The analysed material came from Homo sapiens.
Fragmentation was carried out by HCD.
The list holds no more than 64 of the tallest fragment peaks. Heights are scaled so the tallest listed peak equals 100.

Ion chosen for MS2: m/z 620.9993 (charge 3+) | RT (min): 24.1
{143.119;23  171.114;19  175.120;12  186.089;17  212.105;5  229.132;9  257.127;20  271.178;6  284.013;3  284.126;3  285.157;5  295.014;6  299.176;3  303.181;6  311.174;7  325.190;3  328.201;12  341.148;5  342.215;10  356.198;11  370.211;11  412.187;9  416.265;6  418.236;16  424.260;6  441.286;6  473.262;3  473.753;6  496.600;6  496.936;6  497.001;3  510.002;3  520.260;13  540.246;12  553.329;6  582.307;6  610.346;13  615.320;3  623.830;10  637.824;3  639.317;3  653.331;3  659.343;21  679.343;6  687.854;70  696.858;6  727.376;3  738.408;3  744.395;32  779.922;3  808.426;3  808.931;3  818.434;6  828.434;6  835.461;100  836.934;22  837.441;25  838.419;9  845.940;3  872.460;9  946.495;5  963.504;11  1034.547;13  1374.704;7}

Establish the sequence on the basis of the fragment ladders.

The precursor m/z of 620.9993 at charge 3+ translates to a neutral mass of 1859.976 Da.

The y ladder begins at 19.018 (water plus a proton) and is read from the C-terminus:
y1 175.120: +156.102 = R
y2 303.181: +128.061 = Q
y3 416.265: +113.084 = L/I
y4 553.329: +137.064 = H
y5 610.346: +57.017 = G
y6 738.408: +128.062 = Q
y7 835.461: +97.053 = P
y8 963.504: +128.043 = Q
y9 1034.547: +71.043 = A
What remains between the final y ion and the whole peptide (MH+)? 826.44 = a gap that this step does not resolve

b ions: N-terminus first, starting mass one proton (1.007):
b2 171.114: +170.107 = a gap, perhaps A + V, or G + L/I
b 285.157: +114.043 = possibly N, or G + G
b 356.198: +71.041 = A

The complement of y 1034.547 lies 471.25 from b 356.198: a gap that this step does not resolve

These singly charged ions give only part of the sequence: [170.107][114.043]A[471.25]AQPQGHLQR. L stands for leucine or isoleucine, which have the same mass.

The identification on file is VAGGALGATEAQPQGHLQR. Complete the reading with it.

- VA: calculated 170.106, observed 170.107
- GG: calculated 114.043, observed 114.043
- LGATE: calculated 471.233, observed 471.25
Peptide mass: 1859.960 Da (calculated).

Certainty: 0.99
Assignments: 143.119 [a2], 171.114 [b2], 175.120 [y1], 186.089 [internal QG], 257.127 [internal AGGA], 285.157 [b4], 299.176 [internal GGAL], 303.181 [y2], 328.201 [a5], 356.198 [b5], 416.265 [y3], 418.236 [y7²⁺], 473.753 [y8-NH3²⁺], 553.329 [y4], 582.307 [y10²⁺], 610.346 [y5], 615.320 [prec-NH3³⁺], 623.830 [y11-H2O²⁺], 659.343 [y12-H2O²⁺], 687.854 [y13-H2O²⁺], 696.858 [y13²⁺], 738.408 [y6], 744.395 [y14-H2O²⁺], 779.922 [y15-H2O²⁺], 808.426 [y16-H2O²⁺], 808.931 [y16-NH3²⁺], 818.434 [y7-NH3], 835.461 [y7], 836.934 [y17-H2O²⁺], 837.441 [y17-NH3²⁺], 845.940 [y17²⁺], 872.460 [y18-H2O²⁺], 946.495 [y8-NH3], 963.504 [y8], 1034.547 [y9], 1374.704 [y13-H2O]